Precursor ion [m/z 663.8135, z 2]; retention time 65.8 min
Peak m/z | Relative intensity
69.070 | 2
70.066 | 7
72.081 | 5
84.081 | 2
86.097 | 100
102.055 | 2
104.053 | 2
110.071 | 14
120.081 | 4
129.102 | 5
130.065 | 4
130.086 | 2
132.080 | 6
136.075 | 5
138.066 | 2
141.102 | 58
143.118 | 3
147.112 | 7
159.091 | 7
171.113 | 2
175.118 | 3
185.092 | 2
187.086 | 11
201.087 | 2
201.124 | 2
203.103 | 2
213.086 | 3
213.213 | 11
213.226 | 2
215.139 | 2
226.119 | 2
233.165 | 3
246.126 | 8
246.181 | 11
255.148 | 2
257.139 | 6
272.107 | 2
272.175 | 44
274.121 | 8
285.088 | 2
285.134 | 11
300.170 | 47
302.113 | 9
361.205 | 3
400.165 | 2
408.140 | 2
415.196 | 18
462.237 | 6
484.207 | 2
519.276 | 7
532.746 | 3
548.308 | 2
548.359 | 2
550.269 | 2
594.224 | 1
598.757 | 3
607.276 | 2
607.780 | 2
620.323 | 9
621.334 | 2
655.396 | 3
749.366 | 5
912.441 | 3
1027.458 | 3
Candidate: IWDYETGTDVK, 0.99
Monoisotopic mass: 1325.6139 Da | Precursor error: -1.1 ppm | Backbone bonds with an ion: 9 of 10 | From protein: Coatomer subunit beta' (CNAG_04074, J9VLV1) | Protein positions: 41-51 | Taxon: Cryptococcus neoformans | Measured neutral mass: 1325.612 Da
Peaks accounted for: 147.112 y1 +K; 246.181 y2 +V; 361.205 y3 +D; 519.276 y5 +GT; 620.323 y6 +T; 749.366 y7 +E; 1027.458 y9 +DY; 607.276 y10++ +W; 300.170 b2 +IW; 415.196 b3 +D; 129.102 y1-H2O; 130.086 y1-NH3; 598.757 y10-NH3++; 272.175 a2; 302.113 internal WD; 408.140 internal DYE; 72.081 imm. V; 84.081 imm. K-NH3; 86.097 imm. L/I; 102.055 imm. E; 136.075 imm. Y; 159.091 imm. W; 607.780 y10++ 13C

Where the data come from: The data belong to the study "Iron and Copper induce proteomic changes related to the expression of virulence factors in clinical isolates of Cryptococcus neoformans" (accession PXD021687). This sample is of Cryptococcus neoformans VNI origin. The study asks how combined iron and copper exposure changes the cytoplasmic proteome of two clinical isolates of Cryptococcus neoformans var. grubii VNI with high and low pathogenicity. Each isolate was grown in minimal medium with or without 50 µM iron plus 500 µM copper, in four biological replicates, and the conditions were compared by label-free quantitative proteomics. The sample: strain: clinical isolate 2807 (VNI); material: cytoplasmic protein extract of yeast cells; medium: minimal medium. Proteolytic enzyme: trypsin. The spectra were recorded on Q Exactive HF.